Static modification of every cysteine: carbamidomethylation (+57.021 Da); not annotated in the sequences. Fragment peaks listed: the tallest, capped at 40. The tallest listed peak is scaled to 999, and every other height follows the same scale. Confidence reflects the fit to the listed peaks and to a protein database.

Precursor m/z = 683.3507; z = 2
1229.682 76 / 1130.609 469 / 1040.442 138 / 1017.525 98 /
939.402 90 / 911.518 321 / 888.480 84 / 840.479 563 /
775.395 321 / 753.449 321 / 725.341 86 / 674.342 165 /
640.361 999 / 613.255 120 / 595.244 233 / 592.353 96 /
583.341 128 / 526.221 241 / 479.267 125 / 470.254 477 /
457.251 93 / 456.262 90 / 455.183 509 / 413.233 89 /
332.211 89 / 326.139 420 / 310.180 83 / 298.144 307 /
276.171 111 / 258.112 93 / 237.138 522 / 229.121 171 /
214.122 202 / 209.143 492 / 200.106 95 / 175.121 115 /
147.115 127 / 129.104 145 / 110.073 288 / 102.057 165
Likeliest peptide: [-17.0265]-QDVEASIGIGHTR
Certainty: 0.99
Close rivals: nothing close
PTMs: cyclisation to pyroglutamate on the N-terminus
Molecular formula: C57H92N18O21
Calculated monoisotopic mass: 1364.6684 Da
Precursor mass error: +13.5 ppm
Matched intensity: 62%
Backbone bonds with an ion: 10 of 12
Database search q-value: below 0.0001
Source protein: Glutamine--fructose-6-phosphate aminotransferase [isomerizing] (glmS, A0AAW8RB48)
Protein's organism: Carnobacterium divergens
Order not shown by the fragments: Q1-V3
Assigned peaks: 640.361 (y6), 840.479 (y8), 455.183 (b4), 470.254 (y4), 326.139 (b3), 753.449 (y7), 911.518 (y9), 298.144 (a3), 110.073 (imm(H)), 526.221 (b5), 595.244 (b6-H2O), 229.121 (int. VE), 674.342 (parent-H2O²⁺), 102.057 (imm(E)), 583.341 (y5), 613.255 (b6), 175.121 (y1), 276.171 (y2), 456.262 (y9²⁺), 413.233 (y3)
Probably co-isolated: HVIEIPLSDSEK, charge 2, m/z 683.88; its peaks: 147.115 (y1), 237.138 (b2), 479.267 (b4), 592.353 (b5), 775.395 (y7), 888.480 (y8), 1017.525 (y9), 1130.609 (y10), 1229.682 (y11)

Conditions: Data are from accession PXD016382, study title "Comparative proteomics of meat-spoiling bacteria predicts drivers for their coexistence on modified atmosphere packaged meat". Experimental condition: material: bacterial cells; medium: meat simulation medium; time: exponential growth phase. Digestion was done with trypsin. Instrument and fragmentation method: Q Exactive HF-X, HCD.